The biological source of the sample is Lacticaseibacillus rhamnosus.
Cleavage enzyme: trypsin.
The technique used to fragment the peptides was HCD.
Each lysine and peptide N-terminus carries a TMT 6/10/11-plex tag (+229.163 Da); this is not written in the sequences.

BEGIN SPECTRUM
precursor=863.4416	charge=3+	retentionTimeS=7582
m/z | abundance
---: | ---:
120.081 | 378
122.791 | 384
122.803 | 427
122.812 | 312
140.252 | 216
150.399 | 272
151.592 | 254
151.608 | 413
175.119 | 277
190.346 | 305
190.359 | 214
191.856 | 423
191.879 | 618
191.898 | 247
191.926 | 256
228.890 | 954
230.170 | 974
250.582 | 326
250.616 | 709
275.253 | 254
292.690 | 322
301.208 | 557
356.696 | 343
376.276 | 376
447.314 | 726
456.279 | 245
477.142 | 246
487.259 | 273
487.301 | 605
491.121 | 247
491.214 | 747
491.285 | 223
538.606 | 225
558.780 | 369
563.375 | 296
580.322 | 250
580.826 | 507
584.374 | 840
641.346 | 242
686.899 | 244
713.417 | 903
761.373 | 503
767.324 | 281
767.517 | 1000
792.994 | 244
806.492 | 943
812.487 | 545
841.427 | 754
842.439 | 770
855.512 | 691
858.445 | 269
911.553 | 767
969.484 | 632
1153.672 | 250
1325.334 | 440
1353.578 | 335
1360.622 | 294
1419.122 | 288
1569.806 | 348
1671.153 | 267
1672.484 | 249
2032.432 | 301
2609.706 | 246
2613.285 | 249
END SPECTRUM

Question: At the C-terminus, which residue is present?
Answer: Lysine, K.

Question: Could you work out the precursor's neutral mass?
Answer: With 1.00728 as the proton mass, (m/z − 1.00728) × 3 = 2587.303 Da.

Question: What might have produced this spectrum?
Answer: APENAEQFEDM(ox)AVVVEHAK [99%]

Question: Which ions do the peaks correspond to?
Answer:
- y1, 376.276
- y2, 447.314
- y3, 584.374
- y3^2+, 292.690
- y4, 713.417
- y5, 812.487
- y6, 911.553
- y6^2+, 456.279
- b1, 301.208
- b4, 641.346
- b6, 841.427
- b7, 969.484
- b10, 1360.622
- imm. F, 120.081
- tag ion, 230.170

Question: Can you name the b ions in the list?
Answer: b1, b4, b6, b7 and b10.